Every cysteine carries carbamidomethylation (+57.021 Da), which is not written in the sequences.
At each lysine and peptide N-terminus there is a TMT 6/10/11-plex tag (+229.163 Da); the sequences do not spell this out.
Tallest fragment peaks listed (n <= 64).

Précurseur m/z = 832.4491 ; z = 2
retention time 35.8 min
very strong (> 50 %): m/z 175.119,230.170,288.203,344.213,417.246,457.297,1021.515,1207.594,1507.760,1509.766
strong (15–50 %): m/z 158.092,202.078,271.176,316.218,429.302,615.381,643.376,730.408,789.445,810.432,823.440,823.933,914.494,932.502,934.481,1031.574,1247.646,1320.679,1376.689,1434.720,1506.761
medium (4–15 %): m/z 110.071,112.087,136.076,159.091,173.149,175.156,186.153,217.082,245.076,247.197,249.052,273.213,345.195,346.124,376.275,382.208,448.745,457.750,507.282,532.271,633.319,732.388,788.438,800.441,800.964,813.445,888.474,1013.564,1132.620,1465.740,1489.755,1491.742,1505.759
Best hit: NLWSTTVTDELR (near certain)
Formula: C70[13C]4H119N18[15N]O24 | Monoisotopic mass: 1662.8780 Da | Error: +3.4 ppm | Backbone bonds with an ion: 10 of 11 | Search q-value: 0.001 | Precursor neutral mass: 1662.884 Da
Ions assigned: 175.119 is y1 | 288.203 is y2 | 417.246 is y3 | 532.271 is y4 | 633.319 is y5 | 732.388 is y6 | 934.481 is y8 | 1021.515 is y9 | 1207.594 is y10 | 1320.679 is y11 | 344.213 is b1 | 457.297 is b2 | 643.376 is b3 | 730.408 is b4 | 932.502 is b6 | 1031.574 is b7 | 1132.620 is b8 | 1247.646 is b9 | 1376.689 is b10 | 158.092 is y1-17 | 271.176 is y2-17 | 813.445 is b5-18 | 914.494 is b6-18 | 1013.564 is b7-18 | 316.218 is a1 | 429.302 is a2 | 615.381 is a3 | 823.440 is precursor-18^2+ | 823.933 is precursor-17^2+ | 217.082 is internal TD | 245.076 is internal DE | 346.124 is internal TDE | 112.087 is imm. R-17 | 159.091 is imm. W | 230.170 is whole tag

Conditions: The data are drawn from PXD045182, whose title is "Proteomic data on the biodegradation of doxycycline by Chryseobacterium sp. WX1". The sample analysed here came from Chryseobacterium sp. P567. Recorded for this sample: strain: WX1; material: cells; time: 24 h; medium: doxycycline degradation medium. Enzymatic digestion was performed using trypsin. The spectra come from Orbitrap Exploris 480, and fragmentation was by HCD.